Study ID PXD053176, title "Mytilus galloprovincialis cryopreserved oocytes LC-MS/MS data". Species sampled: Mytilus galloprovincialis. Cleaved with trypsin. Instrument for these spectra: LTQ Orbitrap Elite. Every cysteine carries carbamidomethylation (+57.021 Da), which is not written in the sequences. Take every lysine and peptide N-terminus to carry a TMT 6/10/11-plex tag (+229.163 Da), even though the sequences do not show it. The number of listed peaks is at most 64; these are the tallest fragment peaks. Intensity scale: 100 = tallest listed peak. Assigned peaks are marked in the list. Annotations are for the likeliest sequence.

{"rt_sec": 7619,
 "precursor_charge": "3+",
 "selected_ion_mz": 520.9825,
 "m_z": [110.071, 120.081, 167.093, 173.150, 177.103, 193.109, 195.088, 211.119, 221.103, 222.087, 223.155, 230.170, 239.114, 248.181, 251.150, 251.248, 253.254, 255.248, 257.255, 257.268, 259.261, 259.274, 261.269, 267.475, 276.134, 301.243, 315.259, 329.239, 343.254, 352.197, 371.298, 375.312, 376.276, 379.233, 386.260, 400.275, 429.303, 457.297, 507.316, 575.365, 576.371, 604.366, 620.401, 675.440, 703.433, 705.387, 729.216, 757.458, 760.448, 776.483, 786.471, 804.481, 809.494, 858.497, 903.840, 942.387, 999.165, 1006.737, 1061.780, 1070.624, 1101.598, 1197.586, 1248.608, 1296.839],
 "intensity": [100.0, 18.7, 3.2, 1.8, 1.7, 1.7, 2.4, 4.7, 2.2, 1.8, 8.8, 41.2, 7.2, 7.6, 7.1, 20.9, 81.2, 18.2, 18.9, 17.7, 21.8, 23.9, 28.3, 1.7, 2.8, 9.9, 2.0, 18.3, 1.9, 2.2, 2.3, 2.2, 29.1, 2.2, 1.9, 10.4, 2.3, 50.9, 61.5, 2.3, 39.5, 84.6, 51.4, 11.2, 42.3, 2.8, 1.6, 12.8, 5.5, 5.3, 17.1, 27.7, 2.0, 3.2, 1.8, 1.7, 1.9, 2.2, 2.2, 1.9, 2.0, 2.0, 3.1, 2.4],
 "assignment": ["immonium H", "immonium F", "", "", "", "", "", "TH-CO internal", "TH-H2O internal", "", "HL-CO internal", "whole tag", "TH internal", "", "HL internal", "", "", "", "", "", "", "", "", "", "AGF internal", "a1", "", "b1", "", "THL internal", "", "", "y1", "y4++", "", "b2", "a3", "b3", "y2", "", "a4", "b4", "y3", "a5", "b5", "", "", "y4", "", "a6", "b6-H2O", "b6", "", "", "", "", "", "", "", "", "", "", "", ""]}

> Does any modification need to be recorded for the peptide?
No reportable modification.

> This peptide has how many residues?
The peptide has 10 residues.

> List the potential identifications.
1. VAGFVTHLMK - almost certain, 99%